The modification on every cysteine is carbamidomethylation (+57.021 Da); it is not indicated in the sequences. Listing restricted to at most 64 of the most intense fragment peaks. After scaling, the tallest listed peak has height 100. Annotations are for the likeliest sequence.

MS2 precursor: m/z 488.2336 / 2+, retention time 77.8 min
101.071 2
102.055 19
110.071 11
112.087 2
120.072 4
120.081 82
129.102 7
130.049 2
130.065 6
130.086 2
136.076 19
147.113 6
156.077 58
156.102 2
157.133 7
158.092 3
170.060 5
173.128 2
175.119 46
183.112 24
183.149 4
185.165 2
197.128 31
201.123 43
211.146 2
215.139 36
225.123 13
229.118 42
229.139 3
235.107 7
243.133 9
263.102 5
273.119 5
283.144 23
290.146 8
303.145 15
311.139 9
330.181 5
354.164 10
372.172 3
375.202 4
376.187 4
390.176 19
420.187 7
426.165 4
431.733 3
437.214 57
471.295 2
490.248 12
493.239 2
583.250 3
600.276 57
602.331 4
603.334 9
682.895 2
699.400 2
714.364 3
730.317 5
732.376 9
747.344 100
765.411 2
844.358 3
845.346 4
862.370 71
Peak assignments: 175.119 -> y_1; 290.146 -> y_2; 437.214 -> y_3; 600.276 -> y_4; 747.344 -> y_5; 862.370 -> y_6; 229.118 -> b_2; 376.187 -> b_3; 158.092 -> y_1-NH3; 273.119 -> y_2-NH3; 420.187 -> y_3-NH3; 583.250 -> y_4-NH3; 730.317 -> y_5-NH3; 844.358 -> y_6-H2O; 845.346 -> y_6-NH3; 201.123 -> a_2; 235.107 -> int DF-CO; 263.102 -> int DF; 283.144 -> int FY-CO; 311.139 -> int FY; 426.165 -> int DFY; 112.087 -> imm. R-NH3; 120.081 -> imm. F; 136.076 -> imm. Y
First choice: LDFYFDR (0.99)
PTMs: none | Calculated mass: 974.4498 Da | Matched intensity: 63% | Observed mass: 974.453 Da | Order taken from the database: none

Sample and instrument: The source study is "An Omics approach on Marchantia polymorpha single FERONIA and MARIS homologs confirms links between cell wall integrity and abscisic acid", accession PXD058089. The sample comes from Marchantia polymorpha. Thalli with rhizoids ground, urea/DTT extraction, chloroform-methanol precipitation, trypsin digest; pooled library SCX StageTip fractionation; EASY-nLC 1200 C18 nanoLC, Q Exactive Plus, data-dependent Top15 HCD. The digest was prepared with trypsin. Instrument: Q Exactive Plus; fragmentation: HCD.